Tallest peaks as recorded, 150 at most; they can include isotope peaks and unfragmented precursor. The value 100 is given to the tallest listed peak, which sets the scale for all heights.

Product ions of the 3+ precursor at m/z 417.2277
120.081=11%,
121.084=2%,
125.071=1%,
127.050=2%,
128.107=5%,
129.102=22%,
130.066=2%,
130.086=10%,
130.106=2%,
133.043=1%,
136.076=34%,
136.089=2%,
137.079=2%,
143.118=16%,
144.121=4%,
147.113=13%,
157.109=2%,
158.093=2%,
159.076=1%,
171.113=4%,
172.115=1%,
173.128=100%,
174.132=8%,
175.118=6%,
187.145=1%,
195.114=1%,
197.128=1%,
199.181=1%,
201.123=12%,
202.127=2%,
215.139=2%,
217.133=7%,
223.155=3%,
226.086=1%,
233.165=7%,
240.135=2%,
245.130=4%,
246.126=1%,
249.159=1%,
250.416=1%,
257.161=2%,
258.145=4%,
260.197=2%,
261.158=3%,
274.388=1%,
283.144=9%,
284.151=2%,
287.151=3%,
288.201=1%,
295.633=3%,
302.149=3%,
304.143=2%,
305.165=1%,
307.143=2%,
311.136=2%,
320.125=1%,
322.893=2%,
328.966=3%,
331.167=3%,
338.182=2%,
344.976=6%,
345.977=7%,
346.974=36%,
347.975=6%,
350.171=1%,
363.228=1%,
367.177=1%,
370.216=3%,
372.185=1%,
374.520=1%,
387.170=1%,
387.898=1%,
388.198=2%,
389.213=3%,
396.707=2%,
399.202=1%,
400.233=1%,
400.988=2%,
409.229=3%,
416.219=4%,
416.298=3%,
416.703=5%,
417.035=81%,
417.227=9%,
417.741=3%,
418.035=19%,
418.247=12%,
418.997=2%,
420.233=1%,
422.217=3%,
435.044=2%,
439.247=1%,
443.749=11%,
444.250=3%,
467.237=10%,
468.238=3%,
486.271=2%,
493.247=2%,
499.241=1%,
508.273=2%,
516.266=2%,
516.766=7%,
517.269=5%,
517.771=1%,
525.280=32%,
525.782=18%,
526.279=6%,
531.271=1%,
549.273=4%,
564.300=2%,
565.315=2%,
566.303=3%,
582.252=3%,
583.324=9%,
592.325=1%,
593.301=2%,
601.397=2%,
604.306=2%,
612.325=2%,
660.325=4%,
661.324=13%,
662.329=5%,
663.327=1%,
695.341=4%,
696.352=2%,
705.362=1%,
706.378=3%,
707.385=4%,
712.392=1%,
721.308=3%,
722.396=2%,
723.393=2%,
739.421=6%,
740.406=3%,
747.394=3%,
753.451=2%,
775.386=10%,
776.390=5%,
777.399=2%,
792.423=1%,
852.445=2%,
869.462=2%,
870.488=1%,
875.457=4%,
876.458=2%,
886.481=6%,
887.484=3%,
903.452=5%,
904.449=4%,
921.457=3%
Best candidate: SIYFRPPNQK
Estimated probability: 99%
Lower-ranked matches: none close
PTMs: none
Matched intensity: 47%
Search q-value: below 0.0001
Protein match: Alpha-2-macroglobulin (LOC127362918, A0A8P4G962)
Position in protein: 692-701
Taxon: Dicentrarchus labrax
Residues whose order the peaks leave open: S1-I2, N8-Q9
Marked peaks: 147.113 y1, 389.213 y3, 195.114 y3(2+), 486.271 y4, 583.324 y5, 739.421 y6, 370.216 y6(2+), 886.481 y7, 443.749 y7(2+), 525.280 y8(2+), 201.123 b2, 129.102 y1-18, 130.086 y1-17, 257.161 y2-18, 258.145 y2-17, 372.185 y3-17, 566.303 y5-17, 722.396 y6-17, 869.462 y7-17, 516.766 y8-17(2+), 493.247 b4-18, 747.394 b6-17, 173.128 a2, 417.227 precursor(3+), 283.144 YF-28 internal, 311.136 YF internal, 467.237 YFR internal, 120.081 F immonium, 136.076 Y immonium, 121.084 F immonium isotope, 130.106 y1-18 isotope, 137.079 Y immonium isotope, 174.132 a2 isotope, 202.127 b2 isotope, 444.250 y7(2+) isotope, 468.238 YFR internal isotope, 517.269 y8-17(2+) isotope, 517.771 y8-17(2+) 2nd isotope, 525.782 y8(2+) isotope, 526.279 y8(2+) 2nd isotope, 723.393 y6-17 isotope, 887.484 y7 isotope

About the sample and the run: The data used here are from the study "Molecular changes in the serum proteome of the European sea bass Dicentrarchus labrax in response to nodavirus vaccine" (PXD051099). Species sampled: Dicentrarchus labrax. The sample: material: blood serum. The peptides result from digestion with trypsin. The mass spectrometer was Orbitrap Exploris 480.